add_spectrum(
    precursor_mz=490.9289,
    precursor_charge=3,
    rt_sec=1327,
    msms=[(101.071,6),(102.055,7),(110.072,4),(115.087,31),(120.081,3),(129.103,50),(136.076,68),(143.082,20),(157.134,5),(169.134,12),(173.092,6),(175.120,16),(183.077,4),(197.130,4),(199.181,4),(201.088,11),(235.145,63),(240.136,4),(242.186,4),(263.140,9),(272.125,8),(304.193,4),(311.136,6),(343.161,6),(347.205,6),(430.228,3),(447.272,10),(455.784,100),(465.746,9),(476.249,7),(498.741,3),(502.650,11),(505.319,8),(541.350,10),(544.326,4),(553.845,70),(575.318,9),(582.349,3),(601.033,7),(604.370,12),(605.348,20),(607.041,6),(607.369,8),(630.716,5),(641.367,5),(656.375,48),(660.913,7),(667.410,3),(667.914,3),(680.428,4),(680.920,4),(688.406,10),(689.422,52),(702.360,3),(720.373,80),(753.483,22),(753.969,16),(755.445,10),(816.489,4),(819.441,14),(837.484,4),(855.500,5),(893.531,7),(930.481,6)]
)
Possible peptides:
1) EAQVIAGDYHLVR: 0.90
Calculated monoisotopic mass: 1469.7627 Da
Error: +1.5 ppm
Protein match: Quinate 5-dehydrogenase (SAMN02745219_02477, A0A1M6J0P5)
Protein positions: 205-217
Residues whose order the peaks leave open: E1-A2, Q3-I5, G7-V12
Fragment annotation: y(1) at 175.120, y(7)^2 at 430.228, y(8) at 930.481, y(8)^2 at 465.746, b(2) at 201.088, b(2)-18 at 183.077, b(3)-18 at 311.136, a(1) at 102.055, a(2) at 173.092, immonium Q at 101.071, immonium H at 110.072, immonium Y at 136.076
Likely interfering peptide: AAEAIKGLTPVPIRGQIAR, charge 4, m/z 491.05; its peaks: b(2) at 143.082, b(3) at 272.125, b(4) at 343.161, y(5) at 544.326, b(7) at 641.367, b(9) at 855.500

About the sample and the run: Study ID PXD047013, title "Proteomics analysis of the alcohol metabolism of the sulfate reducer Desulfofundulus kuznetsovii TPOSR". The specimen is from Desulfofundulus sp. TPOSR. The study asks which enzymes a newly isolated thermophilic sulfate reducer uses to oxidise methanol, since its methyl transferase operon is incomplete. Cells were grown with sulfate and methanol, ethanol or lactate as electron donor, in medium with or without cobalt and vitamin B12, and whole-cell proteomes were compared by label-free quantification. Sample details: strain: TPOSR (DSM 110707); genome: GCF_011393055.1; material: cells; treatment: lactate (20 mM) as electron donor; time: mid-exponential phase. The peptides result from digestion with trypsin. Spectra were acquired by HCD fragmentation; the instrument was Orbitrap Exploris 480.